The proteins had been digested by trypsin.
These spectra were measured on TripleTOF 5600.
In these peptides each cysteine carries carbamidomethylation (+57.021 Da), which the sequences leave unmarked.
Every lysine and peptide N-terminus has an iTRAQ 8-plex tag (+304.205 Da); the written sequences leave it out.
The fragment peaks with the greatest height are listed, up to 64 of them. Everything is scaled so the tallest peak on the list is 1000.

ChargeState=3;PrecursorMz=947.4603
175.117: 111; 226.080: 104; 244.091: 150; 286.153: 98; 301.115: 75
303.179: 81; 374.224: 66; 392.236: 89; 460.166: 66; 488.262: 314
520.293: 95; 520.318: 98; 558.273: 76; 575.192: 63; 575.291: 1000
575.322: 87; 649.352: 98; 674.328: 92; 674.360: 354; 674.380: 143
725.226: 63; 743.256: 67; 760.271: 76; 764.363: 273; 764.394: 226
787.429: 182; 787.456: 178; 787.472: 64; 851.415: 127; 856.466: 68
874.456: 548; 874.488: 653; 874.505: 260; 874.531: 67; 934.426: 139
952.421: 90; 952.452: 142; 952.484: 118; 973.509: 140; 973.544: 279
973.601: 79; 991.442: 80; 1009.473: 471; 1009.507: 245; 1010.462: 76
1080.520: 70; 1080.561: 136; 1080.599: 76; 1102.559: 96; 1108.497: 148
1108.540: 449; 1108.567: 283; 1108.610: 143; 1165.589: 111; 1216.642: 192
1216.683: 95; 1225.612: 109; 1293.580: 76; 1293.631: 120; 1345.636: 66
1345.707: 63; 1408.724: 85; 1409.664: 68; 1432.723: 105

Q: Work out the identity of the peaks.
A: [(175.117, "y1"), (303.179, "y2"), (488.262, "y4"), (575.291, "y5"), (674.360, "y6"), (787.429, "y7"), (874.488, "y8"), (973.544, "y9"), (1216.642, "y11"), (1432.723, "y13"), (520.293, "b2"), (649.352, "b3"), (764.363, "b4"), (851.415, "b5"), (952.452, "b6"), (1009.473, "b7"), (1108.540, "b8"), (1293.631, "b10"), (286.153, "y2-NH3"), (558.273, "y5-NH3"), (856.466, "y8-H2O"), (934.426, "b6-H2O"), (301.115, "int. GQD"), (460.166, "int. QEDS")]

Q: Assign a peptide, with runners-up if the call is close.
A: {"SQEDSTGVGQDSENEVSLVSGQQR": "almost certain, 99%"}

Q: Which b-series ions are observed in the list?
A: b2, b3, b4, b5, b6, b7, b8 and b10.

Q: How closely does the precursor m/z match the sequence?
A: Theoretical m/z 947.4531; mass error +7.6 ppm.